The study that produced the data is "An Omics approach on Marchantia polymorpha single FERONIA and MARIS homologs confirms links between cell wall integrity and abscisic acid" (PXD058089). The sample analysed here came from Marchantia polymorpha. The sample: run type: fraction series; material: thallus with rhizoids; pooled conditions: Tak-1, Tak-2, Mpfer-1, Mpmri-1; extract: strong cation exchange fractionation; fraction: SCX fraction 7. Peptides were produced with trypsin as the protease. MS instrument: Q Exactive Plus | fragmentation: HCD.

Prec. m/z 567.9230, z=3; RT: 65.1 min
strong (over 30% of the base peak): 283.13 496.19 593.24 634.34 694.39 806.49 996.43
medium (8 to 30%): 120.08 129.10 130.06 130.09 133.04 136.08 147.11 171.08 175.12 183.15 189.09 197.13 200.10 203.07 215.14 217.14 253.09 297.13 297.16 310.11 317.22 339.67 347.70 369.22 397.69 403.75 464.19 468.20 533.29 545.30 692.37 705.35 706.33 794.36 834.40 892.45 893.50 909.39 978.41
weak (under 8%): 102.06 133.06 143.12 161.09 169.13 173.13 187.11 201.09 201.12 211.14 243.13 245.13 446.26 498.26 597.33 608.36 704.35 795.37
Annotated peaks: 102.06 -> Imm-E | 129.10 -> y1-H2O | 130.09 -> y1-NH3 | 133.04 -> Imm-C(cam) | 147.11 -> y1 | 161.09 -> int TS-CO | 171.08 -> int TS-H2O | 173.13 -> int IS-CO | 183.15 -> int PI-CO | 189.09 -> int TS | 201.12 -> int IS | 203.07 -> int SD | 211.14 -> int PI | 253.09 -> b2 | 297.13 -> b5²⁺ | 310.11 -> b3 | 317.22 -> y3 | 397.69 -> y7²⁺ | 446.26 -> y4 | 468.20 -> a4 | 496.19 -> b4 | 533.29 -> y5 | 593.24 -> b5 | 634.34 -> y6 | 706.33 -> b6 | 909.39 -> y8 | 978.41 -> y9-H2O | 996.43 -> y9
Sequence: DHGWPISDC[+57.0215]TSEGLK (confidence 99%)
Modifications: carbamidomethylation on C9; Precursor mass error: +0.4 ppm; Share of listed intensity explained: 51%; Backbone bonds with an ion: 12 of 14; Order taken from the database: D1-H2, G13-L14